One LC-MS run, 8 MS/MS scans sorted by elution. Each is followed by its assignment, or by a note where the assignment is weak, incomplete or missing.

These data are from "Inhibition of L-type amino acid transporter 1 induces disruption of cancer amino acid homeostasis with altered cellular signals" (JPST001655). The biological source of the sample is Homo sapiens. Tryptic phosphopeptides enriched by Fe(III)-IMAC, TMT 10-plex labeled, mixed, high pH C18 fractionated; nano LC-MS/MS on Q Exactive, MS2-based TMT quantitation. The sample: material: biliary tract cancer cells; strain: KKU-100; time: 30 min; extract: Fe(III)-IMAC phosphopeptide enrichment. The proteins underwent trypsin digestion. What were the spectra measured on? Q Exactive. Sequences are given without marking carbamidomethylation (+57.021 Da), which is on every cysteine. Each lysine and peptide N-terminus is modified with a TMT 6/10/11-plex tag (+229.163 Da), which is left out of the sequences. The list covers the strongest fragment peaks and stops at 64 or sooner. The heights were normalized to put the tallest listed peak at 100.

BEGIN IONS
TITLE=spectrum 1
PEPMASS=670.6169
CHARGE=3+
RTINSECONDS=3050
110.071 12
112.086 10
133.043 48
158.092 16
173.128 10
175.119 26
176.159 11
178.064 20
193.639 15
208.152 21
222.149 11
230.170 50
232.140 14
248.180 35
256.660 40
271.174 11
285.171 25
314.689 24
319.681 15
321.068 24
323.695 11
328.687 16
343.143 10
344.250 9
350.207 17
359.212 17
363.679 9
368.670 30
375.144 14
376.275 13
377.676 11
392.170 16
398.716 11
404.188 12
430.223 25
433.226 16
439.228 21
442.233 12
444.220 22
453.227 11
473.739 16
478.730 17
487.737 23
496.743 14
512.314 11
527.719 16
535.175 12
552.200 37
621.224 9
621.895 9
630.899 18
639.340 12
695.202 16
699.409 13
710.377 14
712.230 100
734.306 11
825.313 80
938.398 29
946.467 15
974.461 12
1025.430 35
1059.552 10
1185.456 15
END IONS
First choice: RGS[Phospho]GSACSLLCCCGR, confident, 98%
Labelled peaks: y(1) = 175.119; y(2) = 232.140; y(3) = 392.170; y(4) = 552.200; y(5) = 712.230; y(6) = 825.313; y(7) = 938.398; y(8) = 1025.430; y(9) = 1185.456; b(1)²⁺ = 193.639; b(2)²⁺ = 222.149; b(5)²⁺ = 377.676; y(1)-NH3 = 158.092; y(3)-NH3 = 375.144; y(4)-NH3 = 535.175; y(5)-NH3 = 695.202; b(3)-H3PO4 = 512.314; b(3)-H3PO4²⁺ = 256.660; b(4)-H3PO4²⁺ = 285.171; b(5)-H3PO4²⁺ = 328.687; b(5)-H2O²⁺ = 368.670; b(6)-H2O²⁺ = 404.188; b(7)-H3PO4²⁺ = 444.220; b(8)-H3PO4 = 974.461; b(8)-H3PO4²⁺ = 487.737; b(8)-H2O²⁺ = 527.719; internal CC = 321.068; R-NH3 immonium = 112.086; C(cam) immonium = 133.043; whole tag = 230.170

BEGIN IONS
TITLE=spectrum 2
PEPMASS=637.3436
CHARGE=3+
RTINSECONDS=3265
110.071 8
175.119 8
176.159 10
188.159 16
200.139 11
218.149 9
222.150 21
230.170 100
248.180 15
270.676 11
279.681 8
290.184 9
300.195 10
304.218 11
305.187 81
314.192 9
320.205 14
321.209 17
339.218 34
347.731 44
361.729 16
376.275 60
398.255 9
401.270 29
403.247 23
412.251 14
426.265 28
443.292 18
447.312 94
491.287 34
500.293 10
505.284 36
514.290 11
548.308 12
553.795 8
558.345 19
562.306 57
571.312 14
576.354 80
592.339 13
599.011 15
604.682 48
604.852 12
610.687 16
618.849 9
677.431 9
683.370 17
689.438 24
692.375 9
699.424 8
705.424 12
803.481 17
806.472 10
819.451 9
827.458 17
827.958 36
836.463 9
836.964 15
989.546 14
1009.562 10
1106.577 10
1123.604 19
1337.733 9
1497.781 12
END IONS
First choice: GRPS[Phospho]LTGENLEAK, confident, 98%
Labelled peaks: y(1) = 376.275; y(2) = 447.312; y(3) = 576.354; y(4) = 689.438; y(5) = 803.481; y(7) = 989.546; b(2) = 443.292; b(2)²⁺ = 222.150; b(3)²⁺ = 270.676; y(3)-H2O = 558.345; b(2)-NH3 = 426.265; b(4)-H3PO4²⁺ = 305.187; b(5)-H3PO4²⁺ = 361.729; b(6)-H3PO4²⁺ = 412.251; b(8)-H3PO4 = 1009.562; b(8)-H3PO4²⁺ = 505.284; b(9)-H3PO4 = 1123.604; b(9)-H3PO4²⁺ = 562.306; b(10)-H3PO4²⁺ = 618.849; b(11)-H3PO4²⁺ = 683.370; p-H3PO4³⁺ = 604.682; whole tag = 230.170

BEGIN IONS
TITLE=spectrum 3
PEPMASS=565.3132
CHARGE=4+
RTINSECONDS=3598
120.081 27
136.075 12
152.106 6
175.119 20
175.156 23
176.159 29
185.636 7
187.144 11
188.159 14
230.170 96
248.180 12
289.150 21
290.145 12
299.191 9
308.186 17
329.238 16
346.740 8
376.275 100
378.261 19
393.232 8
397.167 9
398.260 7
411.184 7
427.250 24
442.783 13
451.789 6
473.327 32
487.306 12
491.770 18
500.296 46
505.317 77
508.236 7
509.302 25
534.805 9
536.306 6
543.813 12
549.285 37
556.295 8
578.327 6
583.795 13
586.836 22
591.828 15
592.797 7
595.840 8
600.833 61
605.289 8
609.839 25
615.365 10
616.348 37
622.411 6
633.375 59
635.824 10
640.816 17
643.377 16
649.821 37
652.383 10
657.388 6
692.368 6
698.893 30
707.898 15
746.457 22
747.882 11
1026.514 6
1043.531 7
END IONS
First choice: S[Phospho]VKEDSNLTLQEK, confident, 99%
Labelled peaks: y(1) = 376.275; y(2) = 505.317; y(3) = 633.375; y(4) = 746.457; b(1) = 397.167; b(3)²⁺ = 427.250; b(4)²⁺ = 491.770; b(5)²⁺ = 549.285; b(6)²⁺ = 592.797; b(7)²⁺ = 649.821; y(2)-H2O = 487.306; y(3)-H2O = 615.365; y(3)-NH3 = 616.348; y(3)-H2O²⁺ = 308.186; b(2)-H3PO4 = 398.260; b(3)-H3PO4²⁺ = 378.261; b(4)-H3PO4²⁺ = 442.783; b(5)-H3PO4²⁺ = 500.296; b(6)-H3PO4²⁺ = 543.813; b(6)-H2O²⁺ = 583.795; b(7)-H3PO4²⁺ = 600.833; b(7)-H2O²⁺ = 640.816; b(9)-H3PO4²⁺ = 707.898; b(9)-H2O²⁺ = 747.882; whole tag = 230.170

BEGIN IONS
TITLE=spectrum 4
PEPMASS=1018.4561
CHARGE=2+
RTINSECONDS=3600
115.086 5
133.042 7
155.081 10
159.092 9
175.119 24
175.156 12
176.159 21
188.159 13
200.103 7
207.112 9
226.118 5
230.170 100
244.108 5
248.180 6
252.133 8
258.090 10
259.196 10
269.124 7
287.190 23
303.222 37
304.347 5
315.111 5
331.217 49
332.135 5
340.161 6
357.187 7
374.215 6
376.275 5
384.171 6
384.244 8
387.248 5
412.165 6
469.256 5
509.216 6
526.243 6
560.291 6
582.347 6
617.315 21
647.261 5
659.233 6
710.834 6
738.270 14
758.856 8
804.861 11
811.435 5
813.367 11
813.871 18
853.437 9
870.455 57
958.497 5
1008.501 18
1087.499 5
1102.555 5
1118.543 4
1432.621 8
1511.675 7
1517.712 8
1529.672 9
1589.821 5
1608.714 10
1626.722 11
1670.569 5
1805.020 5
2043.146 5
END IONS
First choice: TPPGPCCS[Phospho]PGVGWAQR, fairly confident, 90%
Labelled peaks: y(1) = 175.119; y(3) = 374.215; y(4) = 560.291; y(5) = 617.315; y(8) = 870.455; b(1) = 331.217; b(4) = 582.347; y(3)-NH3 = 357.187; y(8)-NH3 = 853.437; a(1) = 303.222; internal PPG = 252.133; internal GPC = 315.111; internal PGPC = 412.165; internal PPGPC = 509.216; C(cam) immonium = 133.042; W immonium = 159.092; whole tag = 230.170

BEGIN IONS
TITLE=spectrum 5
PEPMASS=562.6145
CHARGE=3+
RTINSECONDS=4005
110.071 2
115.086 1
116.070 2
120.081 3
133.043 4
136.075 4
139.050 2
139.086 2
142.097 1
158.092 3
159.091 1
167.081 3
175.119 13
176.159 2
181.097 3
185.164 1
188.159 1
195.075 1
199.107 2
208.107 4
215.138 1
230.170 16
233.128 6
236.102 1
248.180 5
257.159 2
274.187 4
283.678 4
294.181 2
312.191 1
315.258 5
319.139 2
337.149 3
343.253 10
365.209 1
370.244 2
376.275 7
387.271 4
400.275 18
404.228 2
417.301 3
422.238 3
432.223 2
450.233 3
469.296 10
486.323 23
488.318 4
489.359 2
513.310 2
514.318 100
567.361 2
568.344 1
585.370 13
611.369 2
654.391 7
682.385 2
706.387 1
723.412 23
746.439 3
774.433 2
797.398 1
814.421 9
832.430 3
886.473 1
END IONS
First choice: LGNPYCS[Phospho]PTLVR, confident, 99%
Labelled peaks: y(1) = 175.119; y(2) = 274.187; y(3) = 387.271; y(4) = 488.318; y(5) = 585.370; b(1) = 343.253; b(2) = 400.275; b(3) = 514.318; b(4) = 611.369; b(5) = 774.433; y(1)-NH3 = 158.092; y(2)-NH3 = 257.159; y(3)-NH3 = 370.244; y(5)-H2O = 567.361; y(5)-NH3 = 568.344; y(6)-H3PO4 = 654.391; y(7)-H3PO4 = 814.421; a(1) = 315.258; a(3) = 486.323; a(5) = 746.439; internal PT-H2O = 181.097; internal PT = 199.107; internal TL = 215.138; internal PTL-H2O = 294.181; internal PTL = 312.191; C(cam) immonium = 133.043; Y immonium = 136.075; whole tag = 230.170

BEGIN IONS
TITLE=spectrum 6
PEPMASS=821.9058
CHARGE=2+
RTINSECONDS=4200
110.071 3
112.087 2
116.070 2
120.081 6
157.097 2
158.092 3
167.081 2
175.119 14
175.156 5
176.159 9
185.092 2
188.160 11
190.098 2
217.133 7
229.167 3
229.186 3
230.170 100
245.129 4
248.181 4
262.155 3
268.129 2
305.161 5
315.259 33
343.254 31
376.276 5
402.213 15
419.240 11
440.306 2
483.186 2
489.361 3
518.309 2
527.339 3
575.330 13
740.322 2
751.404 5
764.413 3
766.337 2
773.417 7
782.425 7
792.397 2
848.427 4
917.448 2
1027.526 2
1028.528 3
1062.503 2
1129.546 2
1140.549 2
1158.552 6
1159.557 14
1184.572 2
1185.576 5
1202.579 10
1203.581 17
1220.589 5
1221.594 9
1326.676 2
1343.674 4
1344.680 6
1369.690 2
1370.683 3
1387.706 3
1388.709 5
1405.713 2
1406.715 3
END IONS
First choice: LPSTS[Phospho]GSEGVPFR, leaning, 70%; LPST[Phospho]SGSEGVPFR, doubtful, 25%
Labelled peaks under the best match: y(1) = 175.119; y(3) = 419.240; y(4) = 518.309; y(5) = 575.330; y(8) = 848.427; b(1) = 343.254; b(2) = 440.306; b(3) = 527.339; y(1)-NH3 = 158.092; y(2)-NH3 = 305.161; y(3)-NH3 = 402.213; y(9)-H3PO4 = 917.448; y(12)-H3PO4 = 1202.579; b(9)-H3PO4 = 1027.526; a(1) = 315.259; R-NH3 immonium = 112.087; F immonium = 120.081; whole tag = 230.170

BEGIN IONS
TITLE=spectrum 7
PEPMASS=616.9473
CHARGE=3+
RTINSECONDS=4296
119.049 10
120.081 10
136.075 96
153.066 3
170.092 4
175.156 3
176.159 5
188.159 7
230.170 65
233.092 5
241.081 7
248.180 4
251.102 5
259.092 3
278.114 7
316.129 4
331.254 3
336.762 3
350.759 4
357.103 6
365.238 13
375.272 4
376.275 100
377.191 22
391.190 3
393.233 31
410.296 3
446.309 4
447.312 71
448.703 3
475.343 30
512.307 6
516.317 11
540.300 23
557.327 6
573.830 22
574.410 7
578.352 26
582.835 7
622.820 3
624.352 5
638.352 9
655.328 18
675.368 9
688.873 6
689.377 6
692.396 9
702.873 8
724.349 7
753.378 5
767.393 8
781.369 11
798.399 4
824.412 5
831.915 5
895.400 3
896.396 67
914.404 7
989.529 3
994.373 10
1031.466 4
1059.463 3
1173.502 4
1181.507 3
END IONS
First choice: YFDS[Phospho]GDYNMAK, confident, 99%
Labelled peaks: y(1) = 376.275; y(2) = 447.312; y(3) = 578.352; y(4) = 692.396; b(1) = 393.233; b(2) = 540.300; b(3) = 655.328; b(6) = 994.373; y(4)-NH3 = 675.368; b(4)-H3PO4 = 724.349; b(5)-H3PO4 = 781.369; b(6)-H3PO4 = 896.396; b(7)-H3PO4 = 1059.463; b(8)-H3PO4 = 1173.502; a(1) = 365.238; a(2) = 512.307; internal YN = 278.114; F immonium = 120.081; Y immonium = 136.075; whole tag = 230.170

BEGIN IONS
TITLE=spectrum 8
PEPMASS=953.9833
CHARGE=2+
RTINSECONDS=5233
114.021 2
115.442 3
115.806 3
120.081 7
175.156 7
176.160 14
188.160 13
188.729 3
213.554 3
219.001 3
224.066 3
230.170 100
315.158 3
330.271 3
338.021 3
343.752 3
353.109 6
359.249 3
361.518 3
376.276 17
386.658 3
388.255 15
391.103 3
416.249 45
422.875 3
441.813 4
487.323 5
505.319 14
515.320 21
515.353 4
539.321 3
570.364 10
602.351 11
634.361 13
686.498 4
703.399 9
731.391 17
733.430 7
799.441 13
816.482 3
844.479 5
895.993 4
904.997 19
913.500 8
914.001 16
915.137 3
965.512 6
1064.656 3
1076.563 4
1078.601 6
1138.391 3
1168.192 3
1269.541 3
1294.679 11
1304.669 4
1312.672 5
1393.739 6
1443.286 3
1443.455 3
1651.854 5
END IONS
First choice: WVSELS[Phospho]YVEEK, confident, 99%
Labelled peaks: y(1) = 376.276; y(2) = 505.319; y(3) = 634.361; y(4) = 733.430; b(1) = 416.249; b(2) = 515.320; b(3) = 602.351; b(4) = 731.391; b(5) = 844.479; y(1)-NH3 = 359.249; y(6)-H3PO4 = 965.512; y(7)-H3PO4 = 1078.601; y(9)-H3PO4 = 1294.679; y(10)-H3PO4 = 1393.739; b(6)-H3PO4 = 913.500; b(7)-H3PO4 = 1076.563; b(9)-H3PO4 = 1304.669; a(1) = 388.255; a(2) = 487.323; a(4) = 703.399; a(5) = 816.482; p-H3PO4²⁺ = 904.997; whole tag = 230.170